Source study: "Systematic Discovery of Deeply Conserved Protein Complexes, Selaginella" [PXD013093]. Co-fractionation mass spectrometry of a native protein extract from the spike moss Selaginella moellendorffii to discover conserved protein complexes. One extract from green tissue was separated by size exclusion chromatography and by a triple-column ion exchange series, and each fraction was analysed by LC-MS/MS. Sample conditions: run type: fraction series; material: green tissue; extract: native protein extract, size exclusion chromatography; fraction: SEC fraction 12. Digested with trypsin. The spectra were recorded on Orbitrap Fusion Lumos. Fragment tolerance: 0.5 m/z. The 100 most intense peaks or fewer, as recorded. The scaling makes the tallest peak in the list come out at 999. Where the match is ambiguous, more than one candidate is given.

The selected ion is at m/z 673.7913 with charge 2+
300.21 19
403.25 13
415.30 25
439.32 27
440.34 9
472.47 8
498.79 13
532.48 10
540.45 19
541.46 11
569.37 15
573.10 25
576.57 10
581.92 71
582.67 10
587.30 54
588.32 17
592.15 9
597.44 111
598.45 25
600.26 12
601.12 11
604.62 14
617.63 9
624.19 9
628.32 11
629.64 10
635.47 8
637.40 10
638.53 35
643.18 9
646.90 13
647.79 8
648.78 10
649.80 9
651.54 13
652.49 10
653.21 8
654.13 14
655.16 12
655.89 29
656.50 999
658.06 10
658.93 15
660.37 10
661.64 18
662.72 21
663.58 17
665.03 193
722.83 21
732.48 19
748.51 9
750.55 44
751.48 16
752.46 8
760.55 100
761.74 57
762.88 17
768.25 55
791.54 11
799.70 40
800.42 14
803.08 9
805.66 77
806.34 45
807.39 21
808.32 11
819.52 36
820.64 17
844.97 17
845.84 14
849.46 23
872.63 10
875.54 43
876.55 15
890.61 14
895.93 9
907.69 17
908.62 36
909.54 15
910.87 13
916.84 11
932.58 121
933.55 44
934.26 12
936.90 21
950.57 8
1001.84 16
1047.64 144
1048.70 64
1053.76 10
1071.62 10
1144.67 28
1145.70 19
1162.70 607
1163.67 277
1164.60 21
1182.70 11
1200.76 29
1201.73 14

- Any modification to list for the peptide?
  No, none.

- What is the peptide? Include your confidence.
  AIDDGDYGTYEK
Confidence: confident, 99%

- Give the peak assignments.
  1162.70 = y(10); 1163.67 = y(10) 13C; 665.03 = p-H2O^2+; 1047.64 = y(9); 932.58 = y(8); 597.44 = y(5); 760.55 = y(6); 581.92 = y(10)^2+; 1048.70 = y(9) 13C; 761.74 = y(6) 13C; 587.30 = b(6); 750.55 = b(7); 933.55 = y(8) 13C; 875.54 = y(7); 908.62 = b(9); 638.53 = y(11)^2+; 1200.76 = b(11); 1144.67 = y(10)-H2O; 439.32 = y(3); 415.30 = b(4); 598.45 = y(5) 13C; 1145.70 = y(10)-H2O 13C; 588.32 = b(6) 13C; 751.48 = b(7) 13C; 909.54 = b(9) 13C; 876.55 = y(7) 13C; 1201.73 = b(11) 13C; 440.34 = y(3) 13C